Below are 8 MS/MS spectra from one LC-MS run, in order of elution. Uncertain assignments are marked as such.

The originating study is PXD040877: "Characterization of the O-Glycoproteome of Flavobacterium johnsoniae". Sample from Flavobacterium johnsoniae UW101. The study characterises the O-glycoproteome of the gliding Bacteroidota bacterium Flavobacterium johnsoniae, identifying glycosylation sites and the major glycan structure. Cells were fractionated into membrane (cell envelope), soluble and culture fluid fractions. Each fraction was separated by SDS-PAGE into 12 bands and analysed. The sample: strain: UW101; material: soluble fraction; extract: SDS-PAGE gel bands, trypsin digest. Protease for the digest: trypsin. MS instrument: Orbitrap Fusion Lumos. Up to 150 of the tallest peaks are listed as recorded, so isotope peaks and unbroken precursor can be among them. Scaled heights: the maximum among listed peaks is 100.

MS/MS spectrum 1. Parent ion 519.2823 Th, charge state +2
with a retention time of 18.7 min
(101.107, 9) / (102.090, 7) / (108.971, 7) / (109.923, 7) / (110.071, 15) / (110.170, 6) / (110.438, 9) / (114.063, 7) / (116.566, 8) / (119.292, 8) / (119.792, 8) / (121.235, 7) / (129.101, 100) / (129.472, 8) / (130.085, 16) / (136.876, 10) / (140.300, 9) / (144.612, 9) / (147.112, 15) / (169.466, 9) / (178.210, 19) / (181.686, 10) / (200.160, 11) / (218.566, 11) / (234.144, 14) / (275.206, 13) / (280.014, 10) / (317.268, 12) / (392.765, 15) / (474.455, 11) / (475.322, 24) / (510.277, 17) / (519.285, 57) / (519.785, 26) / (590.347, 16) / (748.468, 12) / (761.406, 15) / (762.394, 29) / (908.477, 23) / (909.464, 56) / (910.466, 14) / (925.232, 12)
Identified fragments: a1 at 101.107, y1-18 at 129.101, y1-17 at 130.085, y1 at 147.112, y2 at 234.144, y4 at 475.322, p-18(2+) at 510.277, p(2+) at 519.285, p(2+)+i at 519.785, y5 at 590.347, y7 at 762.394, y8 at 909.464, y8+i at 910.466
Peptide: KFGDN(+0.98)KLSK
Confidence: almost certain, 98%
Mods: deamidation on N5; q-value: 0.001; Order not fixed by the main ion series: G3-D4, K6-L7

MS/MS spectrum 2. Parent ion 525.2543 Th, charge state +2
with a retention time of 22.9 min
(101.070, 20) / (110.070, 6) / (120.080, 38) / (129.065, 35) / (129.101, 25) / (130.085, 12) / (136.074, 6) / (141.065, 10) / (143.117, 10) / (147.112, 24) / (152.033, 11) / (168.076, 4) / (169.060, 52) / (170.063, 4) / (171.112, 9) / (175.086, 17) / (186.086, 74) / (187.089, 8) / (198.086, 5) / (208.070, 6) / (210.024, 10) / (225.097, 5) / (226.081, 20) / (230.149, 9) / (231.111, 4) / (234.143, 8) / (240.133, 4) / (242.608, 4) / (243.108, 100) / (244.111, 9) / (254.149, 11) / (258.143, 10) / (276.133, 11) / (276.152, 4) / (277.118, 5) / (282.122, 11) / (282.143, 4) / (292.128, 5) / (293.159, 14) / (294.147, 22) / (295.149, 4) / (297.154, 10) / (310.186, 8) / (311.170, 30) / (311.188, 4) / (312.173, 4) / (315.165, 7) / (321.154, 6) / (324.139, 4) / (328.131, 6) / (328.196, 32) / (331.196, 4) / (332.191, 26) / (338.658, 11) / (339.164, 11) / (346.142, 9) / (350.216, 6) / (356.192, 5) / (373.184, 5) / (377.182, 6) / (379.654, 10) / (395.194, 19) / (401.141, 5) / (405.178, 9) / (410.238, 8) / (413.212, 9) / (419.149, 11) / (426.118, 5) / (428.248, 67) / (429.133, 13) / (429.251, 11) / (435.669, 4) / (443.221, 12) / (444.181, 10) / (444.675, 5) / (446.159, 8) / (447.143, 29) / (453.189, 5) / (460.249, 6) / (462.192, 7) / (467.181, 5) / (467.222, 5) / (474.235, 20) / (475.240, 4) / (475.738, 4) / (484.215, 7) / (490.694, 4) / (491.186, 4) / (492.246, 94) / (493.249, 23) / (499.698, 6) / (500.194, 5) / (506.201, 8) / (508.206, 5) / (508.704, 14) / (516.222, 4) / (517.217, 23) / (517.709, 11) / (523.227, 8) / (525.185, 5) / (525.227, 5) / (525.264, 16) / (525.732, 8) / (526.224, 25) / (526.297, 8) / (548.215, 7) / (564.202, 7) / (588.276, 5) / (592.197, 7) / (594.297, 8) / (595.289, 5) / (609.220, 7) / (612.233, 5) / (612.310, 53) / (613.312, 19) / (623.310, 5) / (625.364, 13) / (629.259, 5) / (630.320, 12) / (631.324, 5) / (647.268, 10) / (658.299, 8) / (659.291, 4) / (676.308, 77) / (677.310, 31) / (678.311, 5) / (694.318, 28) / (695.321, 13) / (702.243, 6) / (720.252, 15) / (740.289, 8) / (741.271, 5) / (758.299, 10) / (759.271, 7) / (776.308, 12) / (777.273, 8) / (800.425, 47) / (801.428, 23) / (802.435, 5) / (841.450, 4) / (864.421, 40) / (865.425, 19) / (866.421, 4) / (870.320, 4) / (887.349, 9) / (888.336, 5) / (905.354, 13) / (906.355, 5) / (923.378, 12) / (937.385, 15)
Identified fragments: immonium Q at 101.070, y1-18 at 129.101, y1-17 at 130.085, y1 at 147.112, b2-18 at 168.076, b2-17 at 169.060, b2-17+i at 170.063, b2 at 186.086, b2+i at 187.089, b3-18 at 225.097, b3-17 at 226.081, y2-64 at 230.149, b3 at 243.108, b3+i at 244.111, y2-17 at 277.118, y2 at 294.147, y2+i at 295.149, internal PTM(+15.99)-18 at 328.131, a4 at 328.196, y3-64 at 331.196, y5-18(2+) at 338.658, b4-17 at 339.164, internal PTM(+15.99) at 346.142, b4 at 356.192, internal GLW(+15.99) at 373.184, y3-18 at 377.182, y3 at 395.194, y4-64 at 428.248, y4-64+i at 429.251, y4-18 at 474.235, y4-18+i at 475.240, y4 at 492.246, y4+i at 493.249, internal W(+15.99)PTM(+15.99) at 548.215, y5-64 at 630.320, y5-64+i at 631.324, y5-18 at 676.308, y5-18+i at 677.310, y5-18+2i at 678.311, y5 at 694.318, y5+i at 695.321, y7-64 at 800.425, y7-64+i at 801.428, y7-64+2i at 802.435, y7 at 864.421, y7+i at 865.425, y7+2i at 866.421
Peptide: GQGLW(+15.99)PTM(+15.99)K
Confidence: more likely than not, 75%
Not ruled out: something unlisted [less likely, 25%]

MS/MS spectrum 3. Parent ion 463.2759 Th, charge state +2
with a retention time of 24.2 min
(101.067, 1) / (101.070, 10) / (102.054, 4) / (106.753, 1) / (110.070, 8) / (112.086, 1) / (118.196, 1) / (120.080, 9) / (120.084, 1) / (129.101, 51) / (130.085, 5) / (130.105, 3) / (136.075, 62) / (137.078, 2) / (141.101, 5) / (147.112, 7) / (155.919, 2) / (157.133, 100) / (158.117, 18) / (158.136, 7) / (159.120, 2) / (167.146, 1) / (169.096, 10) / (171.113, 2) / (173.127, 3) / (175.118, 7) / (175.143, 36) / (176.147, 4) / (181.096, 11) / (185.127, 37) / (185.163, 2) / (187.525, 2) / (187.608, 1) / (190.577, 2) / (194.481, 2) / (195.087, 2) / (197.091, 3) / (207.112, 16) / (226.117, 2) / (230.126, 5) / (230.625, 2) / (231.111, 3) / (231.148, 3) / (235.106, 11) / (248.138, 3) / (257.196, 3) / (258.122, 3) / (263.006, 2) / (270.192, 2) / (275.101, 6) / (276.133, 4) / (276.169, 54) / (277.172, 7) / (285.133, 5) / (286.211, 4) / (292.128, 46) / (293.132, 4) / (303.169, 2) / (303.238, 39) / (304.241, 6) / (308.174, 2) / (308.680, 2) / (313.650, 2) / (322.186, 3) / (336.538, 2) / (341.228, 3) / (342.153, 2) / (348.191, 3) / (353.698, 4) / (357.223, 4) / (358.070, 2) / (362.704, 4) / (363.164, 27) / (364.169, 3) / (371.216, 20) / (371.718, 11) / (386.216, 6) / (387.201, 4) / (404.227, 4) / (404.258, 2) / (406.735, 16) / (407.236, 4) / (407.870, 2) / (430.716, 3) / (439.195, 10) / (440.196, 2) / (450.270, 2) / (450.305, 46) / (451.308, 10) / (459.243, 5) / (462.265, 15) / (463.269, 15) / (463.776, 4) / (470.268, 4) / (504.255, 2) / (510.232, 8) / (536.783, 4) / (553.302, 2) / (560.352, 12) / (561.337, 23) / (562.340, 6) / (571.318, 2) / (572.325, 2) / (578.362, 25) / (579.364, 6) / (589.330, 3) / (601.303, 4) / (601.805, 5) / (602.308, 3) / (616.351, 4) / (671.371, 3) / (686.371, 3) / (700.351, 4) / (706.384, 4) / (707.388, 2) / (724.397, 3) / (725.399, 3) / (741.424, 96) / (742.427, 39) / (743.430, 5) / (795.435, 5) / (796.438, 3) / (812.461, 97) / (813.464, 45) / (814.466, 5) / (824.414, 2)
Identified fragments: immonium Q at 101.070, immonium F at 120.080, immonium Y at 136.075, immonium Y+i at 137.078, a2 at 157.133, y1-17 at 158.117, a2+i at 158.136, y1-17+i at 159.120, y1 at 175.143, y1+i at 176.147, b2 at 185.127, internal AY-28 at 207.112, internal AY at 235.106, internal QF-28 at 248.138, internal QF at 276.133, internal FK at 276.169, internal FK+i at 277.172, y2-17 at 286.211, internal YQ at 292.128, internal YQ+i at 293.132, y2 at 303.238, y2+i at 304.241, b3 at 348.191, y5-17(2+) at 362.704, internal AYQ at 363.164, internal AYQ+i at 364.169, y5(2+) at 371.216, y5(2+)+i at 371.718, internal QFK at 404.227, y6(2+) at 406.735, y6(2+)+i at 407.236, internal YQF at 439.195, internal YQF+i at 440.196, y3 at 450.305, y3+i at 451.308, internal AYQF at 510.232, y4-18 at 560.352, y4-17 at 561.337, y4-17+i at 562.340, y4 at 578.362, y4+i at 579.364, y5-17 at 724.397, y5-17+i at 725.399, y5 at 741.424, y5+i at 742.427, y5+2i at 743.430, y6-17 at 795.435, y6-17+i at 796.438, y6 at 812.461, y6+i at 813.464, y6+2i at 814.466
Peptide: LAYQFKK(+28.03)
Confidence: more likely than not, 65%
Not ruled out: LAYQFK(+28.03)K [less likely, 25%]

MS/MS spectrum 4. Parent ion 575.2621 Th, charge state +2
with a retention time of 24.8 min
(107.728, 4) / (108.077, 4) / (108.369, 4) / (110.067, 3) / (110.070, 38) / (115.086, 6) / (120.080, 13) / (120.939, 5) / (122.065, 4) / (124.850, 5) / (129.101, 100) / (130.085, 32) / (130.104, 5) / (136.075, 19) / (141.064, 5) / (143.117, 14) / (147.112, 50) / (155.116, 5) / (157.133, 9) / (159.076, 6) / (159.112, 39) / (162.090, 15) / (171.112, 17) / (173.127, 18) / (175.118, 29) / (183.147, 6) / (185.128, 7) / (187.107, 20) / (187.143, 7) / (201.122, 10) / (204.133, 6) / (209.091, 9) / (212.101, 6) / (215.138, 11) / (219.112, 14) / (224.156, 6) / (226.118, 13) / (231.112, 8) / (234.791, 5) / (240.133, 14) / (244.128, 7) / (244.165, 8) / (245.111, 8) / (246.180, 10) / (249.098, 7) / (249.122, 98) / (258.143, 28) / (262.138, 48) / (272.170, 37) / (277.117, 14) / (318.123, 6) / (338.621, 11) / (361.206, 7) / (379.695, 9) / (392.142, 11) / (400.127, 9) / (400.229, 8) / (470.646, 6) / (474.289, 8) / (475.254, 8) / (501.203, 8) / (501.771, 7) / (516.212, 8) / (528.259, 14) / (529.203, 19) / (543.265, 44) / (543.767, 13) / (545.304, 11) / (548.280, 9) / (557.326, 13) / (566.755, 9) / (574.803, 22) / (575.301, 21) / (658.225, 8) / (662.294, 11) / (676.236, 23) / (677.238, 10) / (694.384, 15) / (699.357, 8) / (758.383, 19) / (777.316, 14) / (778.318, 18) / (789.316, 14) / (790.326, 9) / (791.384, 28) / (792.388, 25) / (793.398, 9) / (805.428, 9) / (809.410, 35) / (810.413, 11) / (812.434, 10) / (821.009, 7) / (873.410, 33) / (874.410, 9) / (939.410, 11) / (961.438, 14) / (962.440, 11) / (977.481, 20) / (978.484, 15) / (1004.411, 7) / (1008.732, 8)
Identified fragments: immonium H at 110.070, y1-18 at 129.101, y1-17 at 130.085, y1-18+i at 130.104, immonium Y at 136.075, y1 at 147.112, y2-18 at 244.128, y2-17 at 245.111, a2 at 249.122, y2 at 262.138, b2 at 277.117, b5(2+) at 338.621, y3 at 361.206, y6(2+) at 379.695, b3 at 392.142, internal DHM(+15.99) at 400.127, y4 at 474.289, a4 at 501.203, b4 at 529.203, p-64(2+) at 543.265, p-64(2+)+i at 543.767, y5-64 at 557.326, p-17(2+) at 566.755, b5-18 at 658.225, b5 at 676.236, b5+i at 677.238, y6-64 at 694.384, y6 at 758.383, b6 at 789.316, b6+i at 790.326, y7-64 at 809.410, y7-64+i at 810.413, y7 at 873.410, y7+i at 874.410, b8-64 at 939.410
Peptide: (+26.02)-SYDHM(+15.99)LVDK
Confidence: highly likely, 85%
Not ruled out: something unlisted [less likely, 15%]
Mods: an acetaldehyde adduct on the N-terminus and oxidation on M5; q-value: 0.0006; Order not fixed by the main ion series: S1-Y2

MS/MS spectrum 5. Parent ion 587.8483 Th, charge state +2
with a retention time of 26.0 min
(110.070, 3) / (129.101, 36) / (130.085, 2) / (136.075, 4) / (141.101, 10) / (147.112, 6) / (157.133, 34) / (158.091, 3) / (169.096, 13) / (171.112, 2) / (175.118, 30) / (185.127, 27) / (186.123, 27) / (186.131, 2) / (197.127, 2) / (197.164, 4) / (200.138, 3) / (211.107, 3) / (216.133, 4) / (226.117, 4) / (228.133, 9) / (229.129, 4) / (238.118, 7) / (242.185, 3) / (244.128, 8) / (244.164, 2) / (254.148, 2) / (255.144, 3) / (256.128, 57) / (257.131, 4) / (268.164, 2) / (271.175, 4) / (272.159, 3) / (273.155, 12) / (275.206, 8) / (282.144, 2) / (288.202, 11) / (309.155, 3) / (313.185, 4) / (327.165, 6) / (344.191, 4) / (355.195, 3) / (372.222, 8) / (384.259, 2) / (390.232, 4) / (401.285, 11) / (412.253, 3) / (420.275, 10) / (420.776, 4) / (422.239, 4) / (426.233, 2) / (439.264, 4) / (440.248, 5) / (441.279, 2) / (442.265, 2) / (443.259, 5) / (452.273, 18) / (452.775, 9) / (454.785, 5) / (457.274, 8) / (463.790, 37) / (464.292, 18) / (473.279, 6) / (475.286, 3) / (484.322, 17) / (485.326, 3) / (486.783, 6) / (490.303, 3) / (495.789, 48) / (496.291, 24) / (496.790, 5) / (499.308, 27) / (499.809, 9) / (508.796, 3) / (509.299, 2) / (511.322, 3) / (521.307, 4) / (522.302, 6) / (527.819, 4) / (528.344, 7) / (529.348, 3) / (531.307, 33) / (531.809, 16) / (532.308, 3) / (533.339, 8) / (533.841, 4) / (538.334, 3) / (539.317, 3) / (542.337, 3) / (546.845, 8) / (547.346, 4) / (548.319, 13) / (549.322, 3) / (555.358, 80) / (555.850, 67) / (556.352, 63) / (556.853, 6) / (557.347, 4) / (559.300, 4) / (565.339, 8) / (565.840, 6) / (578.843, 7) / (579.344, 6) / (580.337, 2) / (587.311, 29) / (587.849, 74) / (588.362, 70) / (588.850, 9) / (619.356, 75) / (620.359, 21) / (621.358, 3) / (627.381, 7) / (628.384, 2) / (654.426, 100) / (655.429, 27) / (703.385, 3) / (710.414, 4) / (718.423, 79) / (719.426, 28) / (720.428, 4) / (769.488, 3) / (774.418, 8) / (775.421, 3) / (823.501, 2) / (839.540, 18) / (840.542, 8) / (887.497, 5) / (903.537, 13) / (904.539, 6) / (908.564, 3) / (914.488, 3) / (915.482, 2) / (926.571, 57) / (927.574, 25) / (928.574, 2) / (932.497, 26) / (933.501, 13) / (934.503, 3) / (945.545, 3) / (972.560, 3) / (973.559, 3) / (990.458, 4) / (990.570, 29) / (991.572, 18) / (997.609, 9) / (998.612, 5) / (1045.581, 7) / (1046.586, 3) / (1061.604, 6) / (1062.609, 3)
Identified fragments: a2 at 157.133, y1-17 at 158.091, y1 at 175.118, b2 at 185.127, b2+i at 186.131, a3 at 244.164, b3-18 at 254.148, y2-17 at 271.175, b3 at 272.159, y2 at 288.202, internal ASK(+57.02) at 344.191, internal SK(+57.02)V at 372.222, y3-17 at 384.259, y3 at 401.285, y7-64(2+) at 420.275, y7-64(2+)+i at 420.776, b4-18 at 439.264, b4-17 at 440.248, internal ASK(+57.02)V at 443.259, y7(2+) at 452.273, y7(2+)+i at 452.775, b4 at 457.274, y8-64(2+) at 463.790, y8-64(2+)+i at 464.292, y4-64 at 484.322, y4-64+i at 485.326, y8-18(2+) at 486.783, y8(2+) at 495.789, y8(2+)+i at 496.291, y8(2+)+2i at 496.790, y9-64(2+) at 499.308, y9-64(2+)+i at 499.809, y9-18(2+) at 522.302, y9(2+) at 531.307, y9(2+)+i at 531.809, y9(2+)+2i at 532.308, b5-18 at 538.334, b5-17 at 539.317, y4 at 548.319, y4+i at 549.322, y5-64 at 555.358, p-64(2+) at 555.850, p-64(2+)+i at 556.352, p-64(2+)+2i at 556.853, p-18(2+) at 578.843, p-18(2+)+i at 579.344, p(2+) at 587.849, y5 at 619.356, y5+i at 620.359, y5+2i at 621.358, b6 at 627.381, b6+i at 628.384, y6-64 at 654.426, y6-64+i at 655.429, b7-64 at 710.414, y6 at 718.423, y6+i at 719.426, y6+2i at 720.428, b7 at 774.418, b7+i at 775.421, b8-64 at 823.501, y7-64 at 839.540, y7-64+i at 840.542, b8 at 887.497, y7 at 903.537, y7+i at 904.539, y8-64 at 926.571, y8-64+i at 927.574, y8-64+2i at 928.574, y8-18 at 972.560, y8-18+i at 973.559, y8 at 990.570, y8+i at 991.572, y9-64 at 997.609, y9-64+i at 998.612, y9 at 1061.604, y9+i at 1062.609
Peptide: LASK(+57.02)VAM(+15.99)ILR
Confidence: highly likely, 90%
Mods: carbamidomethylation on K4 and oxidation on M7; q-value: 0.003; Order not fixed by the main ion series: none

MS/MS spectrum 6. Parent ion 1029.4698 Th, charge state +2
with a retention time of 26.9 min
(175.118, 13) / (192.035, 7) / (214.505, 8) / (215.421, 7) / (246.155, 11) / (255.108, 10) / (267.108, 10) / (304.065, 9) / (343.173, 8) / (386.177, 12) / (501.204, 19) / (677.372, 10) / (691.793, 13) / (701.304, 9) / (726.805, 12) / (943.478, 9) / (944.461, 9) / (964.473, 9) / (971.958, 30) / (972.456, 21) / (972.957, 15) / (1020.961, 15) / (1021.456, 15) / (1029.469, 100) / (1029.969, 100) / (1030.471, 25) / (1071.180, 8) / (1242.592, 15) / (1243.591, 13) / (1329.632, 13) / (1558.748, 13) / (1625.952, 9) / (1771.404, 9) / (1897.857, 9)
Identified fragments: y1 at 175.118, y2 at 246.155, b2-17 at 255.108, internal HE at 267.108, y3-17 at 343.173, b3 at 386.177, b4 at 501.204, y6 at 677.372, b12(2+) at 726.805, y8 at 943.478, y16(2+) at 971.958, y16(2+)+i at 972.456, y16(2+)+2i at 972.957, p-17(2+) at 1020.961, p-17(2+)+i at 1021.456, p(2+) at 1029.469, p(2+)+i at 1029.969, p(2+)+2i at 1030.471, y10 at 1242.592, y10+i at 1243.591, y11 at 1329.632
Peptide: DRNDEVSPW(+15.99)HEAFVNAR
Confidence: more likely than not, 70%
Not ruled out: something unlisted [less likely, 30%]

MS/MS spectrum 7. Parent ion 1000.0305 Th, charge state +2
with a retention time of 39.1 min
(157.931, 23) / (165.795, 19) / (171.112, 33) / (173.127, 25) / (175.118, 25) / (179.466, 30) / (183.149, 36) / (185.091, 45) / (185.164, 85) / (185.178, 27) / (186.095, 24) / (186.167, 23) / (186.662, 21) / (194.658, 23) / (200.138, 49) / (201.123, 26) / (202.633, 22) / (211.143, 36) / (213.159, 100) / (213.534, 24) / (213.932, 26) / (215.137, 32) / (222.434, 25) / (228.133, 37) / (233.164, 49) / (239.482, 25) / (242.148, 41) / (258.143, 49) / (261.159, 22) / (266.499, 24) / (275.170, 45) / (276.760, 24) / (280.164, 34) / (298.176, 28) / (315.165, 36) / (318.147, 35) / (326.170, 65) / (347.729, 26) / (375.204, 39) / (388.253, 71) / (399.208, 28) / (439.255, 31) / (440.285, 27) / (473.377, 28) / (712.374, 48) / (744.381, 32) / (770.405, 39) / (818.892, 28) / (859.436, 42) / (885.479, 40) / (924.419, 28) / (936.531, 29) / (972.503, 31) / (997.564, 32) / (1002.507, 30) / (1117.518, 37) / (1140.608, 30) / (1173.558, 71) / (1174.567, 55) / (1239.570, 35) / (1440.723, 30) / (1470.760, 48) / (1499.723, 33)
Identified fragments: internal GAV at 228.133, a2 at 233.164, y2-17 at 258.143, b2 at 261.159, y2 at 275.170, internal SGAV at 315.165, internal PID at 326.170, y3 at 388.253, internal PIDI at 439.255, b7 at 712.374, b8 at 859.436, y9 at 997.564, b9 at 1002.507, y10 at 1140.608, b11 at 1173.558, b11+i at 1174.567
Peptide: FISGAVHFE(+14.02)GNPIDILQK
Confidence: about even, 40%
Not ruled out: something unlisted [about even, 60%]

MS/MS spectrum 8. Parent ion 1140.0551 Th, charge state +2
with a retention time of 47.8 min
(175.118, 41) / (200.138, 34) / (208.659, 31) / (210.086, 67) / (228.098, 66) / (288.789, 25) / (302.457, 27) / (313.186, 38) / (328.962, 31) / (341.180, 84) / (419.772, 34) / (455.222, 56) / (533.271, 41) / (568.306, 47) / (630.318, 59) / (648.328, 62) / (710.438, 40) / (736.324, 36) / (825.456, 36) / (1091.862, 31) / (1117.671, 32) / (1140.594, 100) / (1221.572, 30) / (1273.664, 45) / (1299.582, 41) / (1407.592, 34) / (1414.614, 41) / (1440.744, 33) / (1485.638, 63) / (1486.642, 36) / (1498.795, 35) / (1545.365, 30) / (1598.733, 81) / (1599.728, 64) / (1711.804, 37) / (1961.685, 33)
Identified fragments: b2-18 at 210.086, b2 at 228.098, a3 at 313.186, b3 at 341.180, b4 at 455.222, b5 at 568.306, y5 at 710.438, y6 at 825.456, y10 at 1299.582, y11 at 1414.614, y12 at 1485.638, y12+i at 1486.642, y13 at 1598.733, y13+i at 1599.728, y14 at 1711.804
Peptide: (+42.01)-NALNILLADDDEDDRLFFK
Confidence: highly likely, 85%
Not ruled out: something unlisted [less likely, 15%]
Mods: acetylation on the N-terminus; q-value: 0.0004; Order not fixed by the main ion series: N1-A2, D10-D13, R15-K19